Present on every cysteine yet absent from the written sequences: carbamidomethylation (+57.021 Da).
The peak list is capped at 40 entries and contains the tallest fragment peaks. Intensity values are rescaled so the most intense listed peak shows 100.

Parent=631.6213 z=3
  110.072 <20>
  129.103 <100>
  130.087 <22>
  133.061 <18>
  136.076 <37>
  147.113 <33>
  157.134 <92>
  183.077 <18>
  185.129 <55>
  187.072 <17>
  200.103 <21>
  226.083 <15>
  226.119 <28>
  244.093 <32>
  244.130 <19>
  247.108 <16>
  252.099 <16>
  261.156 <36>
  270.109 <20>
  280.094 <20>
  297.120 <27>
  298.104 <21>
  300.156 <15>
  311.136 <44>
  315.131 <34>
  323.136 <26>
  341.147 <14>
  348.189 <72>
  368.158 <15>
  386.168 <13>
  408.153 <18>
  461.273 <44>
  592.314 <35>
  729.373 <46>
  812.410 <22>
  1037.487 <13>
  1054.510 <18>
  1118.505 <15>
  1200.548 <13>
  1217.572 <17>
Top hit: IADQAQYN(+0.98)QMHMLSNK
Est. probability: 0.40
Other contenders: IADQAQ(+0.98)YNQMHMLSNK (0.20); IADQAQYNQ(+0.98)MHMLSNK (0.15); IADQ(+0.98)AQYNQMHMLSNK (0.10)
Assigned peaks (first sequence):
- y1-18, 129.103
- a2, 157.134
- y3, 348.189
- b2, 185.129
- y6, 729.373
- y4, 461.273
- imm. Y, 136.076
- y2, 261.156
- y5, 592.314
- internal ADQ, 315.131
- y1, 147.113
- internal DQ, 244.093
- y1-17, 130.087
- internal QA, 200.103
- imm. H, 110.072
- y2-17, 244.130
- internal AD, 187.072
- b3, 300.156
- internal ADQA, 386.168

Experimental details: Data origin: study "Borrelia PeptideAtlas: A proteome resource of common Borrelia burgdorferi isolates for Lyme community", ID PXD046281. Organism: Borreliella burgdorferi. Conditions of this sample: run type: fraction series; strain: B31-5A4; extract: total proteome, high pH reversed-phase fractionation; fraction: fraction 1.